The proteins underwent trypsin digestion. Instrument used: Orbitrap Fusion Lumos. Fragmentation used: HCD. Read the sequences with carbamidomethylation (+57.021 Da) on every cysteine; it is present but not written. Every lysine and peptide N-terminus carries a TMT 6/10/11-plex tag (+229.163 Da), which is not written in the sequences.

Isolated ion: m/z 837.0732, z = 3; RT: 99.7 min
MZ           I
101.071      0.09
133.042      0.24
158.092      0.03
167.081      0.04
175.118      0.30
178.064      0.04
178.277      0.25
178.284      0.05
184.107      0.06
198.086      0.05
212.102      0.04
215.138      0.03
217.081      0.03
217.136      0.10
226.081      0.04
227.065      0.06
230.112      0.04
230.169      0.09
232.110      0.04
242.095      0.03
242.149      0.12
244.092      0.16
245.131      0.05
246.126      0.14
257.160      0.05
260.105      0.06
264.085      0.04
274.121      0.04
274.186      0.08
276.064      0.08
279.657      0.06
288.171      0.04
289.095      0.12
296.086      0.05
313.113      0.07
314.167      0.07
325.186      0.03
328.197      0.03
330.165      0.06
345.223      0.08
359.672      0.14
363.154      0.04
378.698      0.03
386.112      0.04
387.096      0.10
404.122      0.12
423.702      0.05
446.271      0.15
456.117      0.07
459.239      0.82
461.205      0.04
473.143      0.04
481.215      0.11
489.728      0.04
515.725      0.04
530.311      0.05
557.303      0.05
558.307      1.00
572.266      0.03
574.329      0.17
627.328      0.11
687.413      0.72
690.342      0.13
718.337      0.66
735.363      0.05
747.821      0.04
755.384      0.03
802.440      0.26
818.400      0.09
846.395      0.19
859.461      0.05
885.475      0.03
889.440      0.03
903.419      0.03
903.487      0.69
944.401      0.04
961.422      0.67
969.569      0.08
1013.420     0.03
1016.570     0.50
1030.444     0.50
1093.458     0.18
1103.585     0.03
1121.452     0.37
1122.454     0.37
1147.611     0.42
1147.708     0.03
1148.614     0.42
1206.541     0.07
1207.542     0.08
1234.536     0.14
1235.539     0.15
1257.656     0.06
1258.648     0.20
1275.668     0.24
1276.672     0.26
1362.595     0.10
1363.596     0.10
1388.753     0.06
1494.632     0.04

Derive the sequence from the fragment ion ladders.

With m/z 837.0732 and charge 3+, the precursor has a neutral mass of 2508.198 Da.

Here is the y series, read from the C-terminus and starting from water plus a proton (19.018):
y1 175.118: +156.100 = R
y2 274.186: +99.068 = V
y3 345.223: +71.037 = A
y4 446.271: +101.048 = T
y5 574.329: +128.058 = Q
y6 687.413: +113.084 = L/I
y7 802.440: +115.027 = D
y8 903.487: +101.047 = T
y9 1016.570: +113.083 = L/I
y10 1147.611: +131.041 = M
y11 1275.668: +128.057 = Q
y12 1388.753: +113.085 = L/I
Gap from the last y ion to MH+: 1120.45 = a gap (residues unknown)

b ions, from the N-terminus, starting at a proton (1.007):
b 459.239: +458.232 = a gap that may be D + N, after taking off the terminal +229.16 (this step gives no order)
b 558.307: +99.068 = V
b 718.337: +160.030 = C(+57.02)
b 846.395: +128.058 = Q
b 961.422: +115.027 = D
b 1121.452: +160.030 = C(+57.02)
b 1234.536: +113.084 = L/I
b 1362.595: +128.059 = Q

Combined: {458.232}VCQDCLQMLTDLQTAVR. These steps give only the mass of each gap. Any L could be I.

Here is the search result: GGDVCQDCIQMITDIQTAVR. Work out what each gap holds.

- (tmt)-GGD: calculated 458.233, observed 458.232
Total: 2508.197 Da calculated, 2508.198 Da from the precursor.

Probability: 99%
Identified fragments: 175.12 = y1+; 274.19 = y2+; 345.22 = y3+; 446.27 = y4+; 574.33 = y5+; 687.41 = y6+; 802.44 = y7+; 903.49 = y8+; 1016.57 = y9+; 1147.61 = y10+; 1275.67 = y11+; 1388.75 = y12+; 459.24 = b3+; 558.31 = b4+; 718.34 = b5+; 846.40 = b6+; 961.42 = b7+; 1121.45 = b8+; 1234.54 = b9+; 1362.60 = b10+; 158.09 = y1-NH3+; 257.16 = y2-NH3+; 328.20 = y3-NH3+; 557.30 = y5-NH3+; 885.48 = y8-H2O+; 1257.66 = y11-H2O+; 1258.65 = y11-NH3+; 944.40 = b7-NH3+; 530.31 = a4+; 690.34 = a5+; 818.40 = a6+; 1093.46 = a8+; 1206.54 = a9+; 212.10 = int(QT-H2O); 215.14 = int(IT); 217.08 = int(TD); 217.14 = int(MI-CO); 230.11 = int(QT); 232.11 = int(VC-CO); 242.15 = int(IQ); 244.09 = int(QD); 245.13 = int(MI); 246.13 = int(CI-CO); 260.11 = int(VC); 274.12 = int(CI); 276.06 = int(DC); 289.10 = int(CQ); 330.17 = int(ITD); 404.12 = int(CQD); 461.21 = int(MITD); 101.07 = Imm-Q; 133.04 = Imm-C(cam); 230.17 = whole tag; 1122.45 = b8+ 13C; 1148.61 = y10+ 13C; 1207.54 = a9+ 13C; 1235.54 = b9+ 13C; 1276.67 = y11+ 13C; 1363.60 = b10+ 13C